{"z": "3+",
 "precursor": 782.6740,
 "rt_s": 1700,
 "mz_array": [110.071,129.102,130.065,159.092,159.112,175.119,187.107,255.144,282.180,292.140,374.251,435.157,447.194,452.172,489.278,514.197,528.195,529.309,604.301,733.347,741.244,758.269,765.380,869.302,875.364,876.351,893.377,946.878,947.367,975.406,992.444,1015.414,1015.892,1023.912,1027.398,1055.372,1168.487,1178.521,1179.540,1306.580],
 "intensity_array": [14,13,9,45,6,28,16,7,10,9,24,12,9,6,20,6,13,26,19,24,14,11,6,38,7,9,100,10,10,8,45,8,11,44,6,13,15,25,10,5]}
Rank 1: VSIPGHC(cam)C(cam)EQWVC(cam)EDDAKR 0.99
Mods: carbamidomethylation on C7, carbamidomethylation on C8 and carbamidomethylation on C13 | Chemical formula: C96H148N30O33S3 | Precursor mass error: +0.6 ppm | Backbone bonds with an ion: 12 of 18 | Observed mass: 2345.000 Da
Explained peaks:
175.12 → y(1)
374.25 → y(3)
489.28 → y(4)
604.30 → y(5)
733.35 → y(6)
893.38 → y(7)
447.19 → y(7)(2+)
992.44 → y(8)
1178.52 → y(9)
1306.58 → y(10)
946.88 → y(14)(2+)
1023.91 → y(16)(2+)
187.11 → b(2)
1168.49 → b(10)
875.36 → y(7)-H2O
876.35 → y(7)-NH3
282.18 → b(3)-H2O
159.11 → a(2)
292.14 → internal PGH
452.17 → internal PGHC(cam)
741.24 → internal PGHC(cam)C(cam)E
110.07 → imm H
159.09 → imm W

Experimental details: Conditions of this sample: run type: standard. Fragmented by HCD. The peptides are synthetic standards.